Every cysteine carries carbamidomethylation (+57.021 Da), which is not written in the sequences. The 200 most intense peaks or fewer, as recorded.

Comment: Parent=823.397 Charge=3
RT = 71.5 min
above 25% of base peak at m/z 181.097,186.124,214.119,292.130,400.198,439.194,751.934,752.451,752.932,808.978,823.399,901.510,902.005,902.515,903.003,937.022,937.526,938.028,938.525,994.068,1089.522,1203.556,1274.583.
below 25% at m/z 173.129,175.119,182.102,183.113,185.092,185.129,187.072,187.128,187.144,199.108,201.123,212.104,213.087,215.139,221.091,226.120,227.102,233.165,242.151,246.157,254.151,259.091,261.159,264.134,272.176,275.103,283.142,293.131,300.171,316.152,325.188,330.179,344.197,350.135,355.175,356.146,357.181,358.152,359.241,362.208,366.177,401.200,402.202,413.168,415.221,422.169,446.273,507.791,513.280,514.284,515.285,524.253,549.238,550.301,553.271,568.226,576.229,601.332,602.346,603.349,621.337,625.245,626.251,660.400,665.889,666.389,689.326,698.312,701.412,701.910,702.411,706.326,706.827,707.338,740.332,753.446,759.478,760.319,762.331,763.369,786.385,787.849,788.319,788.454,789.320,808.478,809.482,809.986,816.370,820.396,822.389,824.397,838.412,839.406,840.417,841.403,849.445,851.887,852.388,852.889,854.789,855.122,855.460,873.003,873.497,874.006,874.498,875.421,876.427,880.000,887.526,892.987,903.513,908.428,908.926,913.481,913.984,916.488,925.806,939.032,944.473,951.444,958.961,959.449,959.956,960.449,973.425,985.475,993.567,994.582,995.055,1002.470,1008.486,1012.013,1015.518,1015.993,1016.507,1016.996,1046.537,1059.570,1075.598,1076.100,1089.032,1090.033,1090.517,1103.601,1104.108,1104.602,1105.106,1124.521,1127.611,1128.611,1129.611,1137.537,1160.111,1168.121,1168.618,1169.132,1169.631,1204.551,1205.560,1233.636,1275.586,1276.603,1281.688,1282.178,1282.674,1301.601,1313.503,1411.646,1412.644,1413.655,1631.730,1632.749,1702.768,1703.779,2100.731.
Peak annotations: 175.119 (y1), 246.157 (y2), 359.241 (y3), 621.337 (y5), 839.406 (y7), 1002.470 (y8), 1203.556 (y10), 1274.583 (y11), 1411.646 (y12), 706.326 (y12^2), 1631.730 (y14), 816.370 (y14^2), 1702.768 (y15), 851.887 (y15^2), 908.428 (y16^2), 958.961 (y17^2), 1089.032 (y19^2), 292.130 (b2), 439.194 (b3), 275.103 (b2-NH3), 422.169 (b3-NH3), 264.134 (a2), 823.399 (precursor^3), 242.151 (internal-LAG), 344.197 (internal-FIT-H2O), 358.152 (internal-GYH), 362.208 (internal-FIT), 293.131 (b2 M+1), 840.417 (y7 M+1), 852.388 (y15^2 M+1), 852.889 (y15^2 M+2), 908.926 (y16^2 M+1), 1204.551 (y10 M+1), 1205.560 (y10 M+2), 1275.586 (y11 M+1), 1412.644 (y12 M+1), 1413.655 (y12 M+2), 1703.779 (y15 M+1)
Sequence: YQFITLAGYHANSYSMFDLAR
Conf.: almost certain, 99%
PTMs: none | Molecular formula: C114H162N28O32S | Backbone bonds with an ion: 15 of 20 | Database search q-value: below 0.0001 | Neutral mass: 2467.169 Da

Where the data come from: Protease used: trypsin. Which fragmentation method? HCD.